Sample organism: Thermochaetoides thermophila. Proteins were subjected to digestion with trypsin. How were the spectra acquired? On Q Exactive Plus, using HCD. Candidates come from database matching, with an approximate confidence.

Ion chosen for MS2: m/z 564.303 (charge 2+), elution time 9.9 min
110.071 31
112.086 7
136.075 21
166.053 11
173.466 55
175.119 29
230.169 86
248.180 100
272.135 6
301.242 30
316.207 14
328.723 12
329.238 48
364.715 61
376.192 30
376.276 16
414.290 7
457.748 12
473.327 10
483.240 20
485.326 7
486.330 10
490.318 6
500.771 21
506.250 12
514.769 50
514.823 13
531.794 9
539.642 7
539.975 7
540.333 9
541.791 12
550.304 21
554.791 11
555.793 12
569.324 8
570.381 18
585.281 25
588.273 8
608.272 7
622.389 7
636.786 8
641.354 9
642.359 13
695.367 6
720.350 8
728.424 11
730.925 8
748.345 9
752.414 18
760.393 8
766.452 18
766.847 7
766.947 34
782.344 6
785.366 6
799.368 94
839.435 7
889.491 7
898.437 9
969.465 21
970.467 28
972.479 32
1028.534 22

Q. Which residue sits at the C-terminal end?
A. That is arginine (R).

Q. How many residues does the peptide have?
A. Residues: 8.

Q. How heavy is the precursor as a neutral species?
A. M = (m/z − 1.00728) × 2 = 1126.591 Da.

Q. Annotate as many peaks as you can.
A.
- 175.119: y1
- 376.192: y3
- 588.273: y5
- 799.368: y7
- 329.238: b1
- 540.333: b3
- 752.414: b5
- 272.135: y2-NH3
- 782.344: y7-NH3
- 301.242: a1
- 555.793: parent-NH3++
- 112.086: imm R-NH3
- 230.169: whole tag

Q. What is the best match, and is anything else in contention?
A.
#1 (+229.16)-VPNPDSNR - very likely, 95%